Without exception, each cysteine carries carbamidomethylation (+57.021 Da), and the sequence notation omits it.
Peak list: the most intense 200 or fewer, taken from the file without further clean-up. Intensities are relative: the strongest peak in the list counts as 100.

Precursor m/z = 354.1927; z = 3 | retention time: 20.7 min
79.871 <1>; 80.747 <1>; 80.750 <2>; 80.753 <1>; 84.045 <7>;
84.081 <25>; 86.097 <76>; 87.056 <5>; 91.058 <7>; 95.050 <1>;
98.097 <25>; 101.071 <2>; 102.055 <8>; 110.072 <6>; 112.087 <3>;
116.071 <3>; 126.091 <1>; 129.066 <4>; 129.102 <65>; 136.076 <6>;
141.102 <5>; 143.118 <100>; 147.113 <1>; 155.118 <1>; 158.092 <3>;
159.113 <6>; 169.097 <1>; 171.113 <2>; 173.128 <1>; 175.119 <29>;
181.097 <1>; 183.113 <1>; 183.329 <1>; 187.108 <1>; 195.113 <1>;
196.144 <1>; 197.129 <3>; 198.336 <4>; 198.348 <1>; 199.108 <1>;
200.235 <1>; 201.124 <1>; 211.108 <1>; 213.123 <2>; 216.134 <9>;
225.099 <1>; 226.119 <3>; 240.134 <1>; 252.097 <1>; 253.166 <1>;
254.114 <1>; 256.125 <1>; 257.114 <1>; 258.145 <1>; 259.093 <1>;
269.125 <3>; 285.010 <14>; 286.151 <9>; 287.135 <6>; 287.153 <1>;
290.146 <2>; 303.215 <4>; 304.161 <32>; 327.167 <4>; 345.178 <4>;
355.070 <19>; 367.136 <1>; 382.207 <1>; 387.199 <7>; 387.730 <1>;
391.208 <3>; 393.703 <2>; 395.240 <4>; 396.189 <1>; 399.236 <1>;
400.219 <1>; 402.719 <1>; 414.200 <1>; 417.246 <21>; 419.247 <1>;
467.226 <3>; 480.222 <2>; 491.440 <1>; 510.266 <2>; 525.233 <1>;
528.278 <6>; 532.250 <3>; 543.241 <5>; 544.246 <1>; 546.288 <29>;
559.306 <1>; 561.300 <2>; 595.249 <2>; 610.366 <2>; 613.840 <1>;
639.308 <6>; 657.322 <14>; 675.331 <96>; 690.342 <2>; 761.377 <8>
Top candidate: AVKSELEER
Match probability: 65%
Close rivals: AVKSEELER, probability 20%; AVSKELEER, probability 10%
The peaks leave doubt about the order of one residue pair.
Peak annotations (first sequence): 84.045 = immonium E-H2O; 84.081 = immonium K-NH3; 86.097 = immonium L/I; 102.055 = immonium E; 112.087 = immonium R-NH3; 141.102 = b3-H2O²⁺; 143.118 = a2; 158.092 = y1-NH3; 171.113 = b2; 175.119 = y1; 216.134 = int KS; 258.145 = b5²⁺; 259.093 = int EE; 286.151 = y2-H2O; 287.135 = y2-NH3; 287.153 = y2-H2O M+1; 304.161 = y2; 327.167 = int KSE-H2O; 345.178 = int KSE; 528.278 = y4-H2O; 546.288 = y4; 657.322 = y5-H2O; 675.331 = y5

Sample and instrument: Sampled organism(s): Schistosoma mansoni. Experimental condition: material: esophageal fragment; time: adult, 45 days after mouse infection. Protein cleavage by trypsin.